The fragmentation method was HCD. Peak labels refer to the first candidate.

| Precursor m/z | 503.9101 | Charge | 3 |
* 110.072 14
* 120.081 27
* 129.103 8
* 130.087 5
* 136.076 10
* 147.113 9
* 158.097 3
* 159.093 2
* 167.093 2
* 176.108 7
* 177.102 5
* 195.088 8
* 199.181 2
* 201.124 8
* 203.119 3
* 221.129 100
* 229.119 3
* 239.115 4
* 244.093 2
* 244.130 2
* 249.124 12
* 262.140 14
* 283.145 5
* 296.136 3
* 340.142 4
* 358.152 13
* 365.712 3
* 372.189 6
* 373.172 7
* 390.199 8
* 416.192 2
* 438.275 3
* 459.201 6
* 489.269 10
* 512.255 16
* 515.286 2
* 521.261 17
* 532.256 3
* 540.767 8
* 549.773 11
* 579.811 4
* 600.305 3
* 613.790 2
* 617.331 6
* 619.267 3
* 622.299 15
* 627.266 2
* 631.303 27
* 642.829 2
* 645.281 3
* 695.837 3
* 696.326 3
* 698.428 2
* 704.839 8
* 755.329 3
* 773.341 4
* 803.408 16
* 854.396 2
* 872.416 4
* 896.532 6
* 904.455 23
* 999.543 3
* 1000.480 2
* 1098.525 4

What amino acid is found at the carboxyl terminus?
The residue is lysine (K).

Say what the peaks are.
H immonium at 110.072; F immonium at 120.081; y1-H2O at 129.103; y1-NH3 at 130.087; Y immonium at 136.076; y1 at 147.113; W immonium at 159.093; int. GH-CO at 167.093; int. GH at 195.088; a2 at 221.129; int. HT at 239.115; int. QD at 244.093; y2-H2O at 244.130; b2 at 249.124; y2 at 262.140; int. GHT at 296.136; int. YGH at 358.152; y3-H2O at 372.189; y3-NH3 at 373.172; y3 at 390.199; int. TWQ at 416.192; int. YGHT at 459.201; y4 at 489.269; y8-H2O++ at 512.255; y8++ at 521.261; y9-H2O++ at 540.767; y9++ at 549.773; y5-NH3 at 600.305; y5 at 617.331; y10-H2O++ at 622.299; y10++ at 631.303; y11-H2O++ at 695.837; y11-NH3++ at 696.326; y11++ at 704.839; y6 at 803.408; y7 at 904.455

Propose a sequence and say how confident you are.
TFYGHTWQVQDK, secure

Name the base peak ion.
m/z 221.129 is identified as a2, representing the first 2 residues (TF), charge 1+, minus CO.

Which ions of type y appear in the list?
y1, y2, y3, y4, y5, y6, y7, y8, y9, y10 and y11.